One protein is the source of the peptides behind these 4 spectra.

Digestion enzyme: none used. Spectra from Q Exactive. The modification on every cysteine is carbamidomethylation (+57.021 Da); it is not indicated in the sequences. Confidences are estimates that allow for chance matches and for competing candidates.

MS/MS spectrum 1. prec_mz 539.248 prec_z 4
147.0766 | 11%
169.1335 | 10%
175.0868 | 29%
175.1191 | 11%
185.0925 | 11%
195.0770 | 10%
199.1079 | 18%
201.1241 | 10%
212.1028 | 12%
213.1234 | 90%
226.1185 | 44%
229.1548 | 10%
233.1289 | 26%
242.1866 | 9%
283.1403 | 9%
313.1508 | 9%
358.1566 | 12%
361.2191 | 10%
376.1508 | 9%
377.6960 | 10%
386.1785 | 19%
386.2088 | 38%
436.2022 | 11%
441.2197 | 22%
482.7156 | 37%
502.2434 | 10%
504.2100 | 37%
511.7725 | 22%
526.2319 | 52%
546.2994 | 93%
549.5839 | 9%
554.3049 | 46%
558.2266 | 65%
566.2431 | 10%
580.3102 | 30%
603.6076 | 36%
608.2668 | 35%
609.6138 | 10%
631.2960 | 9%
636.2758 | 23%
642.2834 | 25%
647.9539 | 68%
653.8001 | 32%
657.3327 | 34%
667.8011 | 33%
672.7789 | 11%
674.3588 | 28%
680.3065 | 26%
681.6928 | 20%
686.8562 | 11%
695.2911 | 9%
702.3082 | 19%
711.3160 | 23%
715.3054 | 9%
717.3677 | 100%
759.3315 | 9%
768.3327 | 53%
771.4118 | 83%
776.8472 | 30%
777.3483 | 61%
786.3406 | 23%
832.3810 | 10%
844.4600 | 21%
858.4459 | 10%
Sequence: NRDGDSYRSPWSNKYDPP [secure]
Peaks accounted for: y2+ = 213.12; internal YDP = 376.15; b3+ = 386.18; b8++ = 482.72; b9++ = 526.23; b5+ = 558.23; b10-NH3++ = 566.24; b15+++ = 609.61; b16+++ = 647.95; b11++ = 667.80; b17+++ = 680.31; b12-H2O++ = 702.31; b12++ = 711.32; b13-H2O++ = 759.33; b13++ = 768.33; b14++ = 832.38

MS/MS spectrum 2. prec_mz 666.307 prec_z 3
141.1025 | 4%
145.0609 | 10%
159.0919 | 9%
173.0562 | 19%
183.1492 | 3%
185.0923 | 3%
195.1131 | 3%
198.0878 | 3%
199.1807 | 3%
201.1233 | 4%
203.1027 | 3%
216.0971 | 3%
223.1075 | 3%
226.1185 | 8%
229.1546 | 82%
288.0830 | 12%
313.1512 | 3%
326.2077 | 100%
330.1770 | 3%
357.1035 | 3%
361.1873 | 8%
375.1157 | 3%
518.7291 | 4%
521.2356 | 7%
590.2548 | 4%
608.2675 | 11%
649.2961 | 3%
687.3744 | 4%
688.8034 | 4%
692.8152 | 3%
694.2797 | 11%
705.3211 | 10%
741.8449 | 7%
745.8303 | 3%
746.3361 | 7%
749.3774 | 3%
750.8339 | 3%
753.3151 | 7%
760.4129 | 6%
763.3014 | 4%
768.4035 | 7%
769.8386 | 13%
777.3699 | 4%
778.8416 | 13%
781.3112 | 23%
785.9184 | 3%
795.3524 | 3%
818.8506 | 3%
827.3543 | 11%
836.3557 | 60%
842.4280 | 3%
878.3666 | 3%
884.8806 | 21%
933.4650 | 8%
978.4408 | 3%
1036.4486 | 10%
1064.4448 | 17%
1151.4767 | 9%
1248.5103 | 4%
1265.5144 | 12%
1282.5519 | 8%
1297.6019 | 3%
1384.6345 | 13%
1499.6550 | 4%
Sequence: DGDSYRSPWSNKYDPPL [secure]
Peaks accounted for: a2+ = 145.06; imm W = 159.09; b2+ = 173.06; internal SP = 185.09; internal PP = 195.11; y2+ = 229.15; b3+ = 288.08; y3+ = 326.21; internal SNK = 330.18; b4-H2O+ = 357.10; b4+ = 375.12; internal NKYD = 521.24; b12-NH3++ = 688.80; b6+ = 694.28; a7+ = 753.32; b7-H2O+ = 763.30; b13-H2O++ = 769.84; b13++ = 778.84; b7+ = 781.31; b14-H2O++ = 827.35; b14++ = 836.36; b8+ = 878.37; b15++ = 884.88; y8+ = 933.47; a9+ = 1036.45; b9+ = 1064.44; b10+ = 1151.48; b11+ = 1265.51

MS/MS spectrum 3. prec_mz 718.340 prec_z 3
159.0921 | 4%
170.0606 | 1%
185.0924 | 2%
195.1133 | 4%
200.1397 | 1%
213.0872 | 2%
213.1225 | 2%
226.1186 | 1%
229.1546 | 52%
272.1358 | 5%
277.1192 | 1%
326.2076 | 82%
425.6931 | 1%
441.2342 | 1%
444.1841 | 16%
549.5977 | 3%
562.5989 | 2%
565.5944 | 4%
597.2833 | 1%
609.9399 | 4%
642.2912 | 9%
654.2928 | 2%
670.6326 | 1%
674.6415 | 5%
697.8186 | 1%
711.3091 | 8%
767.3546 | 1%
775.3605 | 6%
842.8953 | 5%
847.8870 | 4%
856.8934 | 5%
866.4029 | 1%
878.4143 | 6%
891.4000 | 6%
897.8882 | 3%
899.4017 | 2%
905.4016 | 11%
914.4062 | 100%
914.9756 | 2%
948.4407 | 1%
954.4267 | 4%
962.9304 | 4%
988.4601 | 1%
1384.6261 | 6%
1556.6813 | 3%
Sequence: RDGDSYRSPWSNKYDPPL [secure]
Peaks accounted for: imm W = 159.09; internal SP = 185.09; internal PP = 195.11; internal DP = 213.09; y2+ = 229.15; b2+ = 272.14; y3+ = 326.21; b7++ = 425.69; y4+ = 441.23; b4+ = 444.18; b11++ = 654.29; b12++ = 711.31; b13++ = 775.36; b14-H2O++ = 847.89; b14++ = 856.89; b15-H2O++ = 905.40; b15++ = 914.41; b16-NH3++ = 954.43; b16++ = 962.93

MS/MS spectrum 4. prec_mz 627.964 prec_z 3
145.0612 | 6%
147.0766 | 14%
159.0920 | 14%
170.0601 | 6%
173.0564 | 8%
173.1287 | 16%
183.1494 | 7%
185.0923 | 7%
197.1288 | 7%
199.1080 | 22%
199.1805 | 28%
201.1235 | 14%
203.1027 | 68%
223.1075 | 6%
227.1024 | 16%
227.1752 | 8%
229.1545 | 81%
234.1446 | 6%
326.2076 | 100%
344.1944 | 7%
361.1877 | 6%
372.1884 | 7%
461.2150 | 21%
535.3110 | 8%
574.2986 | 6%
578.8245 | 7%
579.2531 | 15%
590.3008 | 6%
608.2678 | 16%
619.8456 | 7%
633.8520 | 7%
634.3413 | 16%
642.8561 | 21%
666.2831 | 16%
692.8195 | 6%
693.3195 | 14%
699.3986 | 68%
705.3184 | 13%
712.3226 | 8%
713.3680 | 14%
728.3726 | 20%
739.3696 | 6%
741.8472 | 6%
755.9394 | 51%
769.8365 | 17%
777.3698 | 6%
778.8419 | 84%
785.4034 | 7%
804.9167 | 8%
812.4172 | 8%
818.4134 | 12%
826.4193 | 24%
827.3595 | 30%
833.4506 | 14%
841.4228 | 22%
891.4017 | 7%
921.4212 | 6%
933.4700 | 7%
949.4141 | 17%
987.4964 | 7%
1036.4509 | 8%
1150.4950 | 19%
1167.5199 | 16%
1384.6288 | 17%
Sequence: GDSYRSPWSNKYDPPL [secure]
Peaks accounted for: a2+ = 145.06; imm W = 159.09; b2+ = 173.06; y2+ = 229.15; y3+ = 326.21; b5+ = 579.25; b6+ = 666.28; b12-H2O++ = 712.32; b13-H2O++ = 769.84; b13++ = 778.84; b14++ = 827.36; a8+ = 921.42; y8+ = 933.47; b8+ = 949.41; b9+ = 1036.45; b10+ = 1150.50

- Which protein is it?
  F-actin-capping protein subunit beta (Capzb, P47757, Mus musculus).

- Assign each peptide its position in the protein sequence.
  NRDGDSYRSPWSNKYDPP (65-82), RDGDSYRSPWSNKYDPPL (66-83), DGDSYRSPWSNKYDPPL (67-83), GDSYRSPWSNKYDPPL (68-83).

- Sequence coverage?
  Of the 277 residues in the protein, the peptides cover 19, or 7%.